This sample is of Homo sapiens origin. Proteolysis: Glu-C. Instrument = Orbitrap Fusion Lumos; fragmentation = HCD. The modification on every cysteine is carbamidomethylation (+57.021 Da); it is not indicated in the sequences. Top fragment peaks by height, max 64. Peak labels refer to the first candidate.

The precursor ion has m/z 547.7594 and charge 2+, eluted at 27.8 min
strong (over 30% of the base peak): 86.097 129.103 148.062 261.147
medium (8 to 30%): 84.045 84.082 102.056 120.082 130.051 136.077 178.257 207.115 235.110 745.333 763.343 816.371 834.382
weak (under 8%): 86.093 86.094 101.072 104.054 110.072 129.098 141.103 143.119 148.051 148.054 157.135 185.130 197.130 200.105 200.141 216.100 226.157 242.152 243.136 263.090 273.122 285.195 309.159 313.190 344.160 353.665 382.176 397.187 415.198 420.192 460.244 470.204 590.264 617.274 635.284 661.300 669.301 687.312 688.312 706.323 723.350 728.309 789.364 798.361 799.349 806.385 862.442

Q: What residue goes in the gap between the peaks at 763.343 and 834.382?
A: A difference of 71.039 is observed; it matches alanine (A), residue mass 71.037.

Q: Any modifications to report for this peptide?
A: No modifications to list.

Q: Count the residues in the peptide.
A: It has 12 residues.

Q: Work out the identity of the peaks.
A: 148.062 -> y1+ +E, 261.147 -> y2+ +L, 460.244 -> y5+ +AGA, 235.110 -> b2+ +FS, 420.192 -> b4+ +GQ, 635.284 -> b7+ +SGA, 706.323 -> b8+ +A, 763.343 -> b9+ +G, 834.382 -> b10+ +A, 130.051 -> y1-H2O+, 243.136 -> y2-H2O+, 617.274 -> b7-H2O+, 688.312 -> b8-H2O+, 745.333 -> b9-H2O+, 816.371 -> b10-H2O+, 207.115 -> a2+, 806.385 -> a10+, 157.135 -> AL-CO internal, 185.130 -> AL internal, 200.105 -> GAA internal, 216.100 -> QS internal, 242.152 -> GAL internal, 273.122 -> SGQ internal, 313.190 -> AGAL internal, 344.160 -> QSGA internal, 84.045 -> imm(E-H2O), 86.097 -> imm(L/I), 101.072 -> imm(Q), 102.056 -> imm(E), 120.082 -> imm(F)

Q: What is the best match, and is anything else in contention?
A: FSGQSGAAGALE (0.99)

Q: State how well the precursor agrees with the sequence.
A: Theoretical m/z = 547.7593, thus error = +0.2 ppm.